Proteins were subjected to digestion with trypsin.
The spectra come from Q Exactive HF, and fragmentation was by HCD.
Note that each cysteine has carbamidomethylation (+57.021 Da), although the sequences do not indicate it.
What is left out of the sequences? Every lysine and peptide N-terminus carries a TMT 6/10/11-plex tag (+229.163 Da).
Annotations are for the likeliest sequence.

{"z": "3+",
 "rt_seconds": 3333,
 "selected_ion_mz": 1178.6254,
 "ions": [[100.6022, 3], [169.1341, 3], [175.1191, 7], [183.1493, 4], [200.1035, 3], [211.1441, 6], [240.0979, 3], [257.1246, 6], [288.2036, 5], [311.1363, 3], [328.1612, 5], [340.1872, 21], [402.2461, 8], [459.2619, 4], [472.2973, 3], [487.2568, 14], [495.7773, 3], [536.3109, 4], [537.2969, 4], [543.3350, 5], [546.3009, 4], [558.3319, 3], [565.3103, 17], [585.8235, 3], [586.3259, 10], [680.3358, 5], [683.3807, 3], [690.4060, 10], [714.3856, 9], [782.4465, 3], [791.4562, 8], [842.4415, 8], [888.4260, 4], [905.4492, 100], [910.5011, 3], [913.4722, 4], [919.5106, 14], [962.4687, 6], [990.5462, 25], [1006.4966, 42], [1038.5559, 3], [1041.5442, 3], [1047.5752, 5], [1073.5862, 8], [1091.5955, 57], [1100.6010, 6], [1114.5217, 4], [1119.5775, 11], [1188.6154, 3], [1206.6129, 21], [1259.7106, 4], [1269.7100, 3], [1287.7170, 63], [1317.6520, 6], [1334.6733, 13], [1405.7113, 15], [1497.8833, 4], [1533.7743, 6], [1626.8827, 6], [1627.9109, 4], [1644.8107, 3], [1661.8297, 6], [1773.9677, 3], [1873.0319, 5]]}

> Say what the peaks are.
175.1191 is y1 +R, 288.2036 is y2 +L, 402.2461 is y3 +N, 565.3103 is y4 +Y, 680.3358 is y5 +D, 905.4492 is y7 +PQ, 1006.4966 is y8 +T, 1119.5775 is y9 +L, 1206.6129 is y10 +S, 1334.6733 is y11 +Q, 1405.7113 is y12 +A, 1533.7743 is y13 +Q, 1661.8297 is y14 +Q, 472.2973 is b2 +LE, 543.3350 is b3 +A, 690.4060 is b4 +F, 791.4562 is b5 +T, 919.5106 is b6 +Q, 990.5462 is b7 +A, 1091.5955 is b8 +T, 1287.7170 is b10 +PV, 1626.8827 is b13 +PLE, 1773.9677 is b14 +F, 1873.0319 is b15 +V, 888.4260 is y7-NH3, 1317.6520 is y11-NH3, 1644.8107 is y14-NH3, 1073.5862 is b8-H2O, 1269.7100 is b10-H2O, 183.1493 is int PL-CO, 200.1035 is int QA, 211.1441 is int PL, 257.1246 is int QQ, 328.1612 is int QQA, 340.1872 is int PLE, 487.2568 is int PLEF, 536.3109 is int PVPLE, 586.3259 is int PLEFV, 683.3807 is int PVPLEF, 714.3856 is int PLEFVQ

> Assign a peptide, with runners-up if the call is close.
LEAFTQATPVPLEFVQQAQSLTPQDYNLR
Reliability: firm
Next best: none found

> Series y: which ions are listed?
y1, y2, y3, y4, y5, y7, y8, y9, y10, y11, y12, y13 and y14.